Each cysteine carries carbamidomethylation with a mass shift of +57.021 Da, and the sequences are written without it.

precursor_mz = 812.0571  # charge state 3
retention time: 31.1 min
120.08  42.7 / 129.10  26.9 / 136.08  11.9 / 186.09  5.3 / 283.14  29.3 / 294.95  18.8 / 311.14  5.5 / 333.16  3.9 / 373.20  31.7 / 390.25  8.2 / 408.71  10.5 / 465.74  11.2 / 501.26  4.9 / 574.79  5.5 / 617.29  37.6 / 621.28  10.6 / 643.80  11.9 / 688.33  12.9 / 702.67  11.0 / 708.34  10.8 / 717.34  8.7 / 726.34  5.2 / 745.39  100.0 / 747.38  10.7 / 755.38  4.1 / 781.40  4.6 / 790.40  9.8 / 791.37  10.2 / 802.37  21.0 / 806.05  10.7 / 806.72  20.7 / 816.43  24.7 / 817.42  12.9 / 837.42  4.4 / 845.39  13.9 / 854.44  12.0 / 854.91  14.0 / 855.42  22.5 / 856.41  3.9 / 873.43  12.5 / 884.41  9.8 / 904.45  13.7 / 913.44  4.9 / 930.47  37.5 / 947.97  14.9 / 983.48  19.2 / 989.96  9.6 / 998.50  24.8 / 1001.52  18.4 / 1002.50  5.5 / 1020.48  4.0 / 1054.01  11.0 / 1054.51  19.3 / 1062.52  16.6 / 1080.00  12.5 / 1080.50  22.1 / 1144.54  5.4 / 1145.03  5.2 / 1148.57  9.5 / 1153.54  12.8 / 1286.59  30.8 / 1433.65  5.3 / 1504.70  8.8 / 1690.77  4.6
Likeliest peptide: KFYQTSVESTDFANAPEESRK
ID confidence: 99%
Could also be: none
Elemental formula: C106H160N28O38 | Precursor mass error: +1.9 ppm | Intensity explained: 63% | Backbone bonds with an ion: 12 of 20 | Protein: Serpin B4 (SERPINB4, P48594) | Protein's organism: Homo sapiens | Measured neutral mass: 2433.149 Da
Peak annotations: y6+ = 745.39 | imm F = 120.08 | y8+ = 930.47 | y6++ = 373.20 | b11+ = 1286.59 | int FY-CO = 283.14 | y1-H2O+ = 129.10 | y7+ = 816.43 | y19++ isotope = 1080.50 | b8+ = 983.48 | y9+ = 1001.52 | b15++ = 845.39 | y20++ = 1153.54 | y19++ = 1080.00 | b7+ = 854.44 | b11++ = 643.80 | imm Y = 136.08 | y8++ = 465.74 | b12-H2O++ = 708.34 | p-H2O+++ = 806.05 | y7++ = 408.71 | y18-NH3++ = 989.96 | y10+ = 1148.57 | b13+ = 1504.70 | b12++ = 717.34 | y3+ = 390.25 | y10++ = 574.79 | int FY = 311.14 | b20++ = 1144.54 | b12+ = 1433.65 | int AN = 186.09 | y20-NH3++ = 1145.03 | y13++ = 726.34 | y9++ = 501.26 | y8-NH3+ = 913.44 | b7-NH3+ = 837.42 | b6+ = 755.38 | int FAN = 333.16

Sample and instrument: Organism of origin: Homo sapiens. The protease used was trypsin. Fragmentation by HCD.